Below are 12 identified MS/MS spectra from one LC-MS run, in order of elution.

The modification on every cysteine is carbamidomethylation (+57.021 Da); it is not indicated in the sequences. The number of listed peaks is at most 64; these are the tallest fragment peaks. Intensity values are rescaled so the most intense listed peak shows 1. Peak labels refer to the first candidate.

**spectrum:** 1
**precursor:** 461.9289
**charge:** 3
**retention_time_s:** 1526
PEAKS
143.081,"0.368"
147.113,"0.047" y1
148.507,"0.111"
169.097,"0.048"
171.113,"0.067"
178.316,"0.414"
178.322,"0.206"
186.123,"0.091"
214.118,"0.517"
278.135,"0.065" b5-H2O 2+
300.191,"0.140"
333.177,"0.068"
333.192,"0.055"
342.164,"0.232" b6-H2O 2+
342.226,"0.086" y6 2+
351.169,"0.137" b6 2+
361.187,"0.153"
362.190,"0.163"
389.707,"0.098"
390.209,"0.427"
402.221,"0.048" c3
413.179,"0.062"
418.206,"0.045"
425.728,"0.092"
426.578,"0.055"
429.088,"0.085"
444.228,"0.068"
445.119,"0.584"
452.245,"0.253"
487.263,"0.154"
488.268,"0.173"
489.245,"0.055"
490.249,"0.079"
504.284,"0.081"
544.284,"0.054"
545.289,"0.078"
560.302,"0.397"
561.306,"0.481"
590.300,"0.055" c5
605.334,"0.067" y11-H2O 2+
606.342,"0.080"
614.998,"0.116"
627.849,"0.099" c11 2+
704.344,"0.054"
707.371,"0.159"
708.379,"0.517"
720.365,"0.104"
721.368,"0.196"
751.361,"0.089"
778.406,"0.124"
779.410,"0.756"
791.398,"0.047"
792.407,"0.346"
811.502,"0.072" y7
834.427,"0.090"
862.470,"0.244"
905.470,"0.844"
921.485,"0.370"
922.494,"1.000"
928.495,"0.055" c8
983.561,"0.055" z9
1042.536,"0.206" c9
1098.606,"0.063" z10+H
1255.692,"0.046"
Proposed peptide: RNNTSQPLNLVK
Estimated probability: 90%
Not ruled out: none
Elemental formula: C58H102N20O19 | Monoisotopic mass: 1382.7630 Da | Precursor error: +1.3 ppm | Cleavages seen: 6 of 11 | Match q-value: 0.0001
Likely co-fragmented peptide: AAAFGAVDAK [z=2] - b2 143.081, b3 214.118, y3 333.177, b4 361.187, b5 418.206, b6 489.245, y6 560.302, y7 707.371, y8 778.406

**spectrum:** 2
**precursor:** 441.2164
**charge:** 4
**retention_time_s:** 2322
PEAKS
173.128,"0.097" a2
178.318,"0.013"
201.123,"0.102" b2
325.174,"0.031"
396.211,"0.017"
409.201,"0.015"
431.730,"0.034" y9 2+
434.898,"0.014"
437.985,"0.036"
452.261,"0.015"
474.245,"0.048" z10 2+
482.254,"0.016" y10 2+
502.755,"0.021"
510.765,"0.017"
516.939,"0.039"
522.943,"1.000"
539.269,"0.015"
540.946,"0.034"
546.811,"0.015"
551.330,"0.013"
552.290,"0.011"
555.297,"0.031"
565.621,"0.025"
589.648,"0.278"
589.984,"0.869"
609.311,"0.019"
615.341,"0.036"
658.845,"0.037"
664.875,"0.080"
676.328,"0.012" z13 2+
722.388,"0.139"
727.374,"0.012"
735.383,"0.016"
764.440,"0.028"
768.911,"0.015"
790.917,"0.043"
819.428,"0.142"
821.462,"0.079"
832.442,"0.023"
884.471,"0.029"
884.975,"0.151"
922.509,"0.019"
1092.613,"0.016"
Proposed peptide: LSGHCLMTLTGCAGVGK
Estimated probability: 90%
Not ruled out: none
Elemental formula: C72H124N22O23S3 | Monoisotopic mass: 1760.8372 Da | Precursor error: -0.4 ppm | Cleavages seen: 4 of 16 | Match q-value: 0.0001

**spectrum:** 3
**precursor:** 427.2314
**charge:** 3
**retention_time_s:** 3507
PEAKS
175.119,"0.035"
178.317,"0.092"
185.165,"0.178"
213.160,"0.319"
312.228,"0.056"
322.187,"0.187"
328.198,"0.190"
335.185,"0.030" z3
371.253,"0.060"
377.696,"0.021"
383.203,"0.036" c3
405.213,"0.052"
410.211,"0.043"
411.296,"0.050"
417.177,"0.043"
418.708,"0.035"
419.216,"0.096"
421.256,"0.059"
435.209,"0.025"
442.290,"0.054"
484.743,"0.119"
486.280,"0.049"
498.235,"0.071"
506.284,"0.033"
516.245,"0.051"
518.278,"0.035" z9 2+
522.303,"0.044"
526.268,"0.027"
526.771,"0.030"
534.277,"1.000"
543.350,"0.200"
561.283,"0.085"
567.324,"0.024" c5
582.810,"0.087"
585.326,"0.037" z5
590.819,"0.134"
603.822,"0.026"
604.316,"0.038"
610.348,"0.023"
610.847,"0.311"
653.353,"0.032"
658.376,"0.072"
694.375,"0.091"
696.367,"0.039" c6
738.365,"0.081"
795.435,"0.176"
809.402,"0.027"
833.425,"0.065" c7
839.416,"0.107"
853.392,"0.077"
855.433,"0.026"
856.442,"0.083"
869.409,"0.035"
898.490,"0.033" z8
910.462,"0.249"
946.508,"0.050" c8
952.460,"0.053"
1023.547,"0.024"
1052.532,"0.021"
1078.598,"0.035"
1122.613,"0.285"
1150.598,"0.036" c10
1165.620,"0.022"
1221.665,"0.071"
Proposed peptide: LDHALEHLFGK
Estimated probability: 85%
Not ruled out: VLVVDDHPVMR (confidence 10%)
More than one peptide fits the precursor and some of the fragments.
Elemental formula: C59H90N16O16 | Monoisotopic mass: 1278.6721 Da | Precursor error: +0.2 ppm | Cleavages seen: 7 of 10 | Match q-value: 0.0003

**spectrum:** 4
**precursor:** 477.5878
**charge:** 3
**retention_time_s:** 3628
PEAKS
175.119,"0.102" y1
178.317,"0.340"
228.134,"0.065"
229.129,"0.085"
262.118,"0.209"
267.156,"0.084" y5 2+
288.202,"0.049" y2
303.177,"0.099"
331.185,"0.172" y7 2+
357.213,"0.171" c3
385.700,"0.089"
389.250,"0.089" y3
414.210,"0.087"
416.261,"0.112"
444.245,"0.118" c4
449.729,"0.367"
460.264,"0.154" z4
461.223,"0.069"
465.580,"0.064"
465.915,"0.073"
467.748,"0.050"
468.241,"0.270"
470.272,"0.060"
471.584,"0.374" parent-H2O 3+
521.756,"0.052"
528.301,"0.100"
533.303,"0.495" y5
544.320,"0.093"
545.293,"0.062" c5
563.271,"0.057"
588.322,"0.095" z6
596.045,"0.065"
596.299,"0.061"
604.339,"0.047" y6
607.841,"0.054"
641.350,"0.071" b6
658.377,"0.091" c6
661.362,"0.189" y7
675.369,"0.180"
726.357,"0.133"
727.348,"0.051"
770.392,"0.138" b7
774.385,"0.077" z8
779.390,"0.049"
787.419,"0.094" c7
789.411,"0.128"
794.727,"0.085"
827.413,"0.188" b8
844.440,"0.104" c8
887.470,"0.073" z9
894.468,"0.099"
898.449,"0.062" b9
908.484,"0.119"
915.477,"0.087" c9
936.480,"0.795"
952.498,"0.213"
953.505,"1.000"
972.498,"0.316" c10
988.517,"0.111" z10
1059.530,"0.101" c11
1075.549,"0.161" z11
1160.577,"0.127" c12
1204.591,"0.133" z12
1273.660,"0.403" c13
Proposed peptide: LPESTLEGAGSTLR
Estimated probability: 99%
Not ruled out: none
Elemental formula: C60H103N17O23 | Monoisotopic mass: 1429.7413 Da | Precursor error: +0.2 ppm | Cleavages seen: 12 of 13 | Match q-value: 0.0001

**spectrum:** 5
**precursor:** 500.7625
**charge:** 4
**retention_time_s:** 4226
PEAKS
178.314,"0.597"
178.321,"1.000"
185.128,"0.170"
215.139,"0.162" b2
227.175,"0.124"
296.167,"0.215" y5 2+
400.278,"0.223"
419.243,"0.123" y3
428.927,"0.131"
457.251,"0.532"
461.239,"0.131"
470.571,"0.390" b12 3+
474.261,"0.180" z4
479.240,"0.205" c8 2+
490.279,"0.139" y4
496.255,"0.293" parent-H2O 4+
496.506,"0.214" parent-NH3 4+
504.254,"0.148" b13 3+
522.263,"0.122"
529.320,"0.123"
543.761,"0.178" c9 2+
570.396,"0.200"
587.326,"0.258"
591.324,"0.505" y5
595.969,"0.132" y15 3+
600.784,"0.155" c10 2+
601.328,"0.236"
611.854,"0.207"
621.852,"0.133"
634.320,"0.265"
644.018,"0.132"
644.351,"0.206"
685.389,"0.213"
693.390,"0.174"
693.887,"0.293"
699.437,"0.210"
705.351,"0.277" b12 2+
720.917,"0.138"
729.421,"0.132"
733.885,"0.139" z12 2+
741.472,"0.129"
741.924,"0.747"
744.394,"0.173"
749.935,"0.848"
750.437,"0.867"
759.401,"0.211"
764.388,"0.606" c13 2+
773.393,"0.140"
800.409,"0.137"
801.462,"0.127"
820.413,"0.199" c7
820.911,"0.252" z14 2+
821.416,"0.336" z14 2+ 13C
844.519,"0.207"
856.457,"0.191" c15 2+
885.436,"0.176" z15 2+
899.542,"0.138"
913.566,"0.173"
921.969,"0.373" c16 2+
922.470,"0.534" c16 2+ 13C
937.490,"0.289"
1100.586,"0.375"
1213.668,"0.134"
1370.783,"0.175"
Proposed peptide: TIESSREHENLITALMR
Estimated probability: 99%
Not ruled out: none
Elemental formula: C83H142N26O29S | Monoisotopic mass: 1999.0157 Da | Precursor error: +2.6 ppm | Cleavages seen: 12 of 16 | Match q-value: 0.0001

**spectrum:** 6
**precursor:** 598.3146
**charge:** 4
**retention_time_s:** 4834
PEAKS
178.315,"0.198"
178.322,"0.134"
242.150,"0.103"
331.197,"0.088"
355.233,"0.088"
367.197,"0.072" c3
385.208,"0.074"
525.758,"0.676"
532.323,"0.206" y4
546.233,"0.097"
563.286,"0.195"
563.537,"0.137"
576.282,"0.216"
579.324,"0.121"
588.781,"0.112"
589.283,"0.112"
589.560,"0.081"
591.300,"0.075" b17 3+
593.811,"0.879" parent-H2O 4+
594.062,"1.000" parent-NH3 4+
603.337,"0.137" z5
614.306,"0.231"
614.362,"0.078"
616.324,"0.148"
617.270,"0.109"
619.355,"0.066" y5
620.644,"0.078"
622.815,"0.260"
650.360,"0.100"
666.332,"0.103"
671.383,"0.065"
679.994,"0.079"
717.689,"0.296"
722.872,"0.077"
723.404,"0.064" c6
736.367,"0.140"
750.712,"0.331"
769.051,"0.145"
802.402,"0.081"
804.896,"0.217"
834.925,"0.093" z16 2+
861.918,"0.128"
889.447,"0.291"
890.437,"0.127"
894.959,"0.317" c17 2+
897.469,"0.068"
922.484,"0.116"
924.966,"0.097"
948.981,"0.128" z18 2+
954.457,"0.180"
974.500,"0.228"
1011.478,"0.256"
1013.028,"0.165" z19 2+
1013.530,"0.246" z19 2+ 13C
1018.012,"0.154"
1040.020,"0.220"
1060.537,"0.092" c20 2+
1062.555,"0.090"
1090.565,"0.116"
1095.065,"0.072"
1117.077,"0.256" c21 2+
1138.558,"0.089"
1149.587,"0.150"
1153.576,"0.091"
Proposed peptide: VSYKLDGHTEVTAPTATSPFLR
Estimated probability: 90%
Not ruled out: none
Elemental formula: C107H168N28O34 | Monoisotopic mass: 2389.2278 Da | Precursor error: +0.6 ppm | Cleavages seen: 7 of 21 | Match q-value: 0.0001

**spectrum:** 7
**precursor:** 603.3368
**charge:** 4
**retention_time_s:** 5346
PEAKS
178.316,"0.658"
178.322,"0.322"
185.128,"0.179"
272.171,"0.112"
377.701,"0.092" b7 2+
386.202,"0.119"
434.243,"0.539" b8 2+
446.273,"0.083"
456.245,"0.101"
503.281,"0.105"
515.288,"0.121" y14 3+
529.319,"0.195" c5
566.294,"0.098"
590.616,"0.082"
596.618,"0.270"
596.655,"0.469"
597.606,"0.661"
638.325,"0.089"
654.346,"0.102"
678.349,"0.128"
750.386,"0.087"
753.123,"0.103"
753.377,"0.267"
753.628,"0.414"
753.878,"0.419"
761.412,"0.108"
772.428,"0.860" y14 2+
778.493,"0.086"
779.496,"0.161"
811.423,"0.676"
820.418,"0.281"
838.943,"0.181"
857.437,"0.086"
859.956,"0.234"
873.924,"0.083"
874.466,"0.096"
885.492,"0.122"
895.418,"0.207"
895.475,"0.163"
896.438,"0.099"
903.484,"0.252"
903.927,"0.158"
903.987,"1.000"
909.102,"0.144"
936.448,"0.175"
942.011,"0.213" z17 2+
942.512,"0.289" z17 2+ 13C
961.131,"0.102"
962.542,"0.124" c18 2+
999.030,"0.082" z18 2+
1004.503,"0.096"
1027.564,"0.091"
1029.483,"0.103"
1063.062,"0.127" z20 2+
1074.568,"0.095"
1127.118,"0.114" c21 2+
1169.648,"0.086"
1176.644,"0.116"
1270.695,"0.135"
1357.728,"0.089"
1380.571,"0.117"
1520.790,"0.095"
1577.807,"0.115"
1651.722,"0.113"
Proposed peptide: LRGANNQIPIIMLTAKGDELSR
Estimated probability: 90%
Not ruled out: none
Elemental formula: C103H180N32O32S | Monoisotopic mass: 2409.3162 Da | Precursor error: +0.8 ppm | Cleavages seen: 7 of 21 | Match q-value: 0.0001

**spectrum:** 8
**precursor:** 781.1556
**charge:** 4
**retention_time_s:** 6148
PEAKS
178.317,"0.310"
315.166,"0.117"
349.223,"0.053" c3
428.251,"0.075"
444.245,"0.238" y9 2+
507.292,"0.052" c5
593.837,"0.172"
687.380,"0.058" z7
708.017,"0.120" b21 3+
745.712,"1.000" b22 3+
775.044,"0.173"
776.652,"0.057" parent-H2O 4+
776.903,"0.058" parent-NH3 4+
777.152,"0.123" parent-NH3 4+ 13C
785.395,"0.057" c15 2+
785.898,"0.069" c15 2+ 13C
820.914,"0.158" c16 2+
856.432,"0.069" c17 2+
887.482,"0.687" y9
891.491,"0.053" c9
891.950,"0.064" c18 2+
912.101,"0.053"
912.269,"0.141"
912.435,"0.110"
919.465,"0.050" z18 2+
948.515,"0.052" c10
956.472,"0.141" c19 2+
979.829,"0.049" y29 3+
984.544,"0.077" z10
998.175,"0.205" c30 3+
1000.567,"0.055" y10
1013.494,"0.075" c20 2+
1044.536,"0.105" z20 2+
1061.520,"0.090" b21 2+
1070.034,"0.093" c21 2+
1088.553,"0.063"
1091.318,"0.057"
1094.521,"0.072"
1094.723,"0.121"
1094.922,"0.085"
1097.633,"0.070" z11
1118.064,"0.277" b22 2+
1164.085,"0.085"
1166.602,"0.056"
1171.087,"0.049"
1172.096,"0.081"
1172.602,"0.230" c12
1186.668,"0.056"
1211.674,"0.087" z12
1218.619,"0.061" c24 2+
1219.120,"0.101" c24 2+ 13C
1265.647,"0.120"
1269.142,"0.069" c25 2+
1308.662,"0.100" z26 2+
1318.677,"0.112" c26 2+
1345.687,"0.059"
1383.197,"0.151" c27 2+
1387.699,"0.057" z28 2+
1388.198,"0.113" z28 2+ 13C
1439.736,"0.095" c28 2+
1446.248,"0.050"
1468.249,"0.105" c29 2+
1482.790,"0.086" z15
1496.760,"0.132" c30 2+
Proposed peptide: IAFTGSTPVGSHIM(ox)HAAAENIIPSTVELGGK
Estimated probability: 99%
Not ruled out: none
Elemental formula: C137H221N37O44S | Monoisotopic mass: 3120.5914 Da | Precursor error: +0.6 ppm | Cleavages seen: 23 of 30 | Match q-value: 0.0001

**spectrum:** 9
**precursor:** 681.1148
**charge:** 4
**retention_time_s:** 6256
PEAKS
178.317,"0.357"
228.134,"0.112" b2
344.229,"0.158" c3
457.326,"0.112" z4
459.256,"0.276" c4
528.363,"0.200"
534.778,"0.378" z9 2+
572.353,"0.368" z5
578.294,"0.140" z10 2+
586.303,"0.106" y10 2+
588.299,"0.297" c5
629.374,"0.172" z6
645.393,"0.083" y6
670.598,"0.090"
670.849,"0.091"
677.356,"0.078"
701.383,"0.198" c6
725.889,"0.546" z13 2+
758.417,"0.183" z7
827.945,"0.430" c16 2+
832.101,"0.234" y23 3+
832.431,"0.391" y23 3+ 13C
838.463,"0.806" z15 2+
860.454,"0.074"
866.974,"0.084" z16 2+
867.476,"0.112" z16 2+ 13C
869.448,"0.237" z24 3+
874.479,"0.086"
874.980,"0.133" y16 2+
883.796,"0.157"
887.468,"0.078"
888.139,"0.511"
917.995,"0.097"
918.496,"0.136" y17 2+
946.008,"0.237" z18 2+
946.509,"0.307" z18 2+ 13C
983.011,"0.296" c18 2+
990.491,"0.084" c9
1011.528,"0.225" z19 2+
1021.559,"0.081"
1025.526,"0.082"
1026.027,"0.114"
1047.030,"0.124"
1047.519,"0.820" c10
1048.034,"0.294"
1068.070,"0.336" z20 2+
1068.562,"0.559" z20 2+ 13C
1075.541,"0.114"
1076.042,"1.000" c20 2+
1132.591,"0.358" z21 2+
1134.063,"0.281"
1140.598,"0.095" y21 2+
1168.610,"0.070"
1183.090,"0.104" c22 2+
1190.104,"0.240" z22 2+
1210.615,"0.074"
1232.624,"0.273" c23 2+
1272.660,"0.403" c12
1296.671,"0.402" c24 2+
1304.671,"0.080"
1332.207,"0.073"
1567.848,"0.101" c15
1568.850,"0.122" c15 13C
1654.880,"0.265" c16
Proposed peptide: VQVDELMASGKPVPVSYFEGDVVKK
Estimated probability: 90%
Not ruled out: none
Elemental formula: C123H197N29O38S | Monoisotopic mass: 2720.4095 Da | Precursor error: +7.6 ppm | Cleavages seen: 20 of 24 | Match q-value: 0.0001

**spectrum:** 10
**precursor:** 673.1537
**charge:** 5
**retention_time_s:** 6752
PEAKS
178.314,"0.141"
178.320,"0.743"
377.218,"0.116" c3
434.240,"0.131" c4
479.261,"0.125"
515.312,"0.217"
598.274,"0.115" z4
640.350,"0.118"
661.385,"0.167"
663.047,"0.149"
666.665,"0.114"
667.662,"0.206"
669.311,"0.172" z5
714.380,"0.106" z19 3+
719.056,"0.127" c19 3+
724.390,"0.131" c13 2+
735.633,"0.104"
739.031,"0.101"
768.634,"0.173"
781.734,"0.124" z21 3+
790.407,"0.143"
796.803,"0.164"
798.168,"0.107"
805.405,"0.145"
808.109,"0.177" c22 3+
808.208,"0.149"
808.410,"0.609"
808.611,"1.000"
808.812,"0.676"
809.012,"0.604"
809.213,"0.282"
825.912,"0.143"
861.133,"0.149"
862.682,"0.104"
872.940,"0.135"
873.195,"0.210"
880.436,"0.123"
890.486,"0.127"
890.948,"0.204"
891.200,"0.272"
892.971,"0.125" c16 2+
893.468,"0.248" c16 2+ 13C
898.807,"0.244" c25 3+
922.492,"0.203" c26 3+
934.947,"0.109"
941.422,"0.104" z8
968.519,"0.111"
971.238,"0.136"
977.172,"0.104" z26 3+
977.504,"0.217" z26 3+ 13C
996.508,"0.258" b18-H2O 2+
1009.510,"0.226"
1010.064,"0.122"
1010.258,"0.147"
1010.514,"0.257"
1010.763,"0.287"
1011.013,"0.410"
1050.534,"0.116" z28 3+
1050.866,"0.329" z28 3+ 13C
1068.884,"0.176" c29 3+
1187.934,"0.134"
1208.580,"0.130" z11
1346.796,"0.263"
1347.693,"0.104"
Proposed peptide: VPYGTLLCVSDKPLHSEIKLPGSANAFYER
Estimated probability: 90%
Not ruled out: none
Elemental formula: C152H237N39O45S | Monoisotopic mass: 3360.7176 Da | Precursor error: +4.3 ppm | Cleavages seen: 12 of 29 | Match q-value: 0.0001

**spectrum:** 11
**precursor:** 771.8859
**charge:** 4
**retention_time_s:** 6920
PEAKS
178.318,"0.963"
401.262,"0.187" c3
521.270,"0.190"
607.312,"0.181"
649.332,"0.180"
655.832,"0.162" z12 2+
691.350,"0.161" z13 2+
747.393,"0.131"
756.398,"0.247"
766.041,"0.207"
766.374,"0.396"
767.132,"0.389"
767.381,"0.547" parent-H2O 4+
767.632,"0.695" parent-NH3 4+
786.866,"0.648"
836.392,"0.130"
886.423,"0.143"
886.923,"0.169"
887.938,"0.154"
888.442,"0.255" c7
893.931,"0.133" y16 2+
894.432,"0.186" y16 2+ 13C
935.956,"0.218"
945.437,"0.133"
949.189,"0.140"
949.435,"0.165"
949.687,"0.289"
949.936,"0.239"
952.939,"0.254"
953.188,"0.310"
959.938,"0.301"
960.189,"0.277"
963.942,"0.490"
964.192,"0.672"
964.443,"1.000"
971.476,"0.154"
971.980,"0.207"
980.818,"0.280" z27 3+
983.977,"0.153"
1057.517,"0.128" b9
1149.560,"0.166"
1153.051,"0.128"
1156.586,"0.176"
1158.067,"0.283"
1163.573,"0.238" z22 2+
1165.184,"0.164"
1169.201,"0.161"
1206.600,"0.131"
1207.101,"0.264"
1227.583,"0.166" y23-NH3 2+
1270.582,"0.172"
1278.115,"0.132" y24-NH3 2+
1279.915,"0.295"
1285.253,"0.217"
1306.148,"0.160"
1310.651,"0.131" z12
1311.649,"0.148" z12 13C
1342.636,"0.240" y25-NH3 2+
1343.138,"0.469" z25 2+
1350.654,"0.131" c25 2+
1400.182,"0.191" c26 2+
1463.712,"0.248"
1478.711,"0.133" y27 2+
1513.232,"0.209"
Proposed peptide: QRVETEQVSAAVNQM(ox)AATTQEVASHVQR
Estimated probability: 90%
Not ruled out: none
Elemental formula: C125H210N42O47S | Monoisotopic mass: 3083.5054 Da | Precursor error: +2.9 ppm | Cleavages seen: 10 of 27 | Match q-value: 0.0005

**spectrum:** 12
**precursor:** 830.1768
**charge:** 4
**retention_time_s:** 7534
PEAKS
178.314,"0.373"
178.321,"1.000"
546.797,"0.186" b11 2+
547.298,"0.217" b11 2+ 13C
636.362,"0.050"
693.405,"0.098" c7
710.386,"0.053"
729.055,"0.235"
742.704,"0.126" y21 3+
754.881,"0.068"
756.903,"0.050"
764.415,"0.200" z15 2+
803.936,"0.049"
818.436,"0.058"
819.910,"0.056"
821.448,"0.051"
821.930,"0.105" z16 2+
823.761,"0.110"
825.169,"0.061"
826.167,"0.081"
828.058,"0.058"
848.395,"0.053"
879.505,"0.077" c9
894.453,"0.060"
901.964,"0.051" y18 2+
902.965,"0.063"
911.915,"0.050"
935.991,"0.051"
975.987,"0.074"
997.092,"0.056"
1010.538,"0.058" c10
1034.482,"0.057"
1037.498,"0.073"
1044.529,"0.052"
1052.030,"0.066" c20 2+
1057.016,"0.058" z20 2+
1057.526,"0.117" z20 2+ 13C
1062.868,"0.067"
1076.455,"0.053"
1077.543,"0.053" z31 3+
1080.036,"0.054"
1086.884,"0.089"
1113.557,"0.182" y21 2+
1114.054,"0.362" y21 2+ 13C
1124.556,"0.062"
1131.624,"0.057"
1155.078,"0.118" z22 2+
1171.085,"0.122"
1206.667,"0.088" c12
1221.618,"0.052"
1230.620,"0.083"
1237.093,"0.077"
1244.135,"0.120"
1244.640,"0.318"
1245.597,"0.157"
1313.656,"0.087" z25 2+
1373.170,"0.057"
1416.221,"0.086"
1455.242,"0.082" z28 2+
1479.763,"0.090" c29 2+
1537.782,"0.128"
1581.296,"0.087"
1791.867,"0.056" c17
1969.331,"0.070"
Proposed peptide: AHPSILGSVMVPYYGSDTPLSGVANVTVKDSR
Estimated probability: 90%
Not ruled out: none
Elemental formula: C146H233N39O47S | Monoisotopic mass: 3316.6762 Da | Precursor error: +0.6 ppm | Cleavages seen: 12 of 31 | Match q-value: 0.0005

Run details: The study asks whether a non-polymerizing form of uromodulin that keeps the external hydrophobic patch (THP+EHP) exists in urine and serum. Uromodulin was immunoprecipitated from human urine (after removing polymerizing THP) or from serum and digested with trypsin or chymotrypsin to map its C terminus by LC-MS/MS with different fragmentation modes. The sample: organism: Homo sapiens; method: Orbitrap Fusion Lumos, trypsin digest, EThcD. The digesting enzyme was trypsin. Fragmentation was carried out by EThcD.